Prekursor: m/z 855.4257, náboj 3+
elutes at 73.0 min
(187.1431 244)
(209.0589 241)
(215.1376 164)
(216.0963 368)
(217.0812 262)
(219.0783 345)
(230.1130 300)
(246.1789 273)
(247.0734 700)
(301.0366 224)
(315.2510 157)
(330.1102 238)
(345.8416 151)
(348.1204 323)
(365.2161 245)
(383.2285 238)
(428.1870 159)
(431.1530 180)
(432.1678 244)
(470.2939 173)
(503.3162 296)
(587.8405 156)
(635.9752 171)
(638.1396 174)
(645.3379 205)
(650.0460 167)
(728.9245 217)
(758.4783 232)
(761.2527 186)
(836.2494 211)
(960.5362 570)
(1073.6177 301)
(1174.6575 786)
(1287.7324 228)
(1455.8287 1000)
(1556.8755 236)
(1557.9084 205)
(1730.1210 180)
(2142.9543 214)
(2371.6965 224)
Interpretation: MDTTNTDTQTPAITLSDAALKEVK [strong]
Formula: C107H182N28O42S
Precursor mass error: -5.2 ppm
Cleavages seen: 11 of 23
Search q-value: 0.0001
Protein match: FeS cluster assembly protein (iscA, A0A0K2GJ83)
Species: Nitrospira moscoviensis
Measured neutral mass: 2563.255 Da
Peak assignments:
y2	246.1789
y4	503.3162
y7	758.4783
y9	960.5362
y10	1073.6177
y11	1174.6575
y11(2+)	587.8405
y12	1287.7324
y14	1455.8287
y15	1556.8755
b2	247.0734
b3	348.1204
b3-H2O	330.1102
b4-H2O	431.1530
a2	219.0783
IT-CO internal	187.1431
IT internal	215.1376
TN internal	216.0963
DT internal	217.0812
TQ internal	230.1130
TPAI internal	383.2285
DTTN internal	432.1678
LKEV internal	470.2939

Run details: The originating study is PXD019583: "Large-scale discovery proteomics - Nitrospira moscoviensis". Organism: Nitrospira moscoviensis. Sample conditions: run type: fraction series; strain: M-1; genome: NZ_CP011801.1; material: cells; medium: NOB mineral salts medium with nitrite; setting: membrane bioreactor, steady state; extract: soluble protein fraction, high pH reversed-phase fractionated; fraction: high pH fraction 4. Digestion protease: trypsin. Spectrometer: Q Exactive.